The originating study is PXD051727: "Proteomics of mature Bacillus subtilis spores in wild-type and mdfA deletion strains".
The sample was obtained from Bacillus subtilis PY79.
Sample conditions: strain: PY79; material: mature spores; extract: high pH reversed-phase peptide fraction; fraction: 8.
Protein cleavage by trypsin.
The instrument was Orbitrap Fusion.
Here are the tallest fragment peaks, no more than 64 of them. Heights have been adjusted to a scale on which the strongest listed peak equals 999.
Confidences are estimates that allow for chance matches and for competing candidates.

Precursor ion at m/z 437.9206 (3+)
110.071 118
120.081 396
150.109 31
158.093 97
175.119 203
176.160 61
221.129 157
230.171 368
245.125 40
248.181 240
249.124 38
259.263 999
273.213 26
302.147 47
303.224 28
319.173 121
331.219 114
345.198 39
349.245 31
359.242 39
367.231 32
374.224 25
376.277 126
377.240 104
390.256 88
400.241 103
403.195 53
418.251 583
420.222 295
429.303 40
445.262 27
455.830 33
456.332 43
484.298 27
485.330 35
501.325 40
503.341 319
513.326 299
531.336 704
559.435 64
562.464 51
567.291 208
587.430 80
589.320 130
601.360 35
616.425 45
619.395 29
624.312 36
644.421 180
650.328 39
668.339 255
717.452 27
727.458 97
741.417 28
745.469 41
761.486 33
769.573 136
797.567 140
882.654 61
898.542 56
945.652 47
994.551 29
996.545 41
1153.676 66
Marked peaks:
y1 +R: 175.119
y3 +GS: 319.173
y4 +T: 420.222
y5 +F: 567.291
y6 +T: 668.339
b1 +[TMT6plex]-T: 331.219
b2 +S: 418.251
b3 +L: 531.336
b4 +I: 644.421
b5 +T: 745.469
y1-NH3: 158.093
y2-NH3: 245.125
y3-NH3: 302.147
y4-NH3: 403.195
y6-H2O: 650.328
b2-H2O: 400.241
b3-H2O: 513.326
b5-H2O: 727.458
a1: 303.224
a2: 390.256
a3: 503.341
a4: 616.425
int(TF-CO): 221.129
int(TF): 249.124
imm F: 120.081
tag ion: 230.171
Top hit: [TMT6plex]-TSLITFTGSR, 99%
PTMs: a TMT 6/10/11-plex tag on the N-terminus
Elemental formula: C55[13C]4H99N14[15N]O18
Calculated monoisotopic mass: 1310.7397 Da
Error: +0.2 ppm
Intensity explained: 61%
Backbone bonds with an ion: 8 of 9
Measured neutral mass: 1310.740 Da
Residues whose order the peaks leave open: G8-S9